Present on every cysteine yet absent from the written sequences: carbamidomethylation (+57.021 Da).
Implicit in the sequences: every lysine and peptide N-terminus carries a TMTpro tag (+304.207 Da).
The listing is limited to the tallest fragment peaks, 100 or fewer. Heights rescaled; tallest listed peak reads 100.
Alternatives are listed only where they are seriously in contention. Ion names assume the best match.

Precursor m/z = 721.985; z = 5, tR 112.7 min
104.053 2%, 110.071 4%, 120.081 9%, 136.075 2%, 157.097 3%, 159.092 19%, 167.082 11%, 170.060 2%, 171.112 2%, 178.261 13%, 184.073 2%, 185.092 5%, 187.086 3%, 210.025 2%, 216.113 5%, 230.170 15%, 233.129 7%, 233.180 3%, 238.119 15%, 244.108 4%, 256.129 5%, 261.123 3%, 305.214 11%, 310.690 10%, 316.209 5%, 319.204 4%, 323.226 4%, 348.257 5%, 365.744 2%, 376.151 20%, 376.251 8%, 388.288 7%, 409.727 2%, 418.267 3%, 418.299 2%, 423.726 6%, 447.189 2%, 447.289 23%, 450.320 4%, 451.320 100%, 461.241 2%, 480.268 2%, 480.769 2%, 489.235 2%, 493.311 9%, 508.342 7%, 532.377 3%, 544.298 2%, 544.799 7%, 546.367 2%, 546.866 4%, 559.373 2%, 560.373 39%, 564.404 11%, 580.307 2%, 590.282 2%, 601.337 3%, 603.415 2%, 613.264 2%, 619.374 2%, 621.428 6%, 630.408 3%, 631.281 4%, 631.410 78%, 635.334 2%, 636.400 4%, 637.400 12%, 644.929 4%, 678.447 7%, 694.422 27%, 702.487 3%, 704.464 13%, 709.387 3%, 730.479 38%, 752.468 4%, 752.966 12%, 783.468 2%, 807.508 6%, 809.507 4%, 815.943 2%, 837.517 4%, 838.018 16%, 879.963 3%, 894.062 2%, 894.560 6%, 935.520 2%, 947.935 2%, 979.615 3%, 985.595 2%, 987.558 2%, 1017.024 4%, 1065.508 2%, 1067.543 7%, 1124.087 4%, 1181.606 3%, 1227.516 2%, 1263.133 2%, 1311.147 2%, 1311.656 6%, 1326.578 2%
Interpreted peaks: 451.32 is y(1); 637.40 is y(2); 319.20 is y(2)(2+); 694.42 is y(3); 807.51 is y(4); 879.96 is y(12)(2+); 1311.15 is y(19)(2+); 376.25 is b(1); 447.29 is b(2); 560.37 is b(3); 631.41 is b(4); 730.48 is b(5); 985.60 is b(8); 310.69 is y(2)-NH3(2+); 348.26 is a(1); 532.38 is a(3); 603.42 is a(4); 702.49 is a(5); 157.10 is PS-CO internal; 167.08 is PS-H2O internal; 171.11 is AV internal; 185.09 is PS internal; 216.11 is GW-CO internal; 233.13 is PY-CO internal; 238.12 is PSA-H2O internal; 244.11 is GW internal; 256.13 is PSA internal; 261.12 is PY internal; 376.15 is PYD internal; 447.19 is APYD internal; 489.24 is PYDI internal; 590.28 is PYDIT internal; 104.05 is imm(M); 120.08 is imm(F); 136.08 is imm(Y); 159.09 is imm(W); 305.21 is intact tag; 1311.66 is y(19)(2+) isotope
Possible peptides:
1. AAIAVPSAPYDITCLESFRDSMVLGWK | 0.90
Modified residues: only the fixed ones; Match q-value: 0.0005; Order not fixed by the main ion series: P6-A8, P9-L15, E16-V23

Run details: In terms of species, the sample is from Mus musculus. Sample details: material: heart. The enzyme used for digestion was trypsin. Instrument: Orbitrap Fusion Lumos; fragmentation: HCD.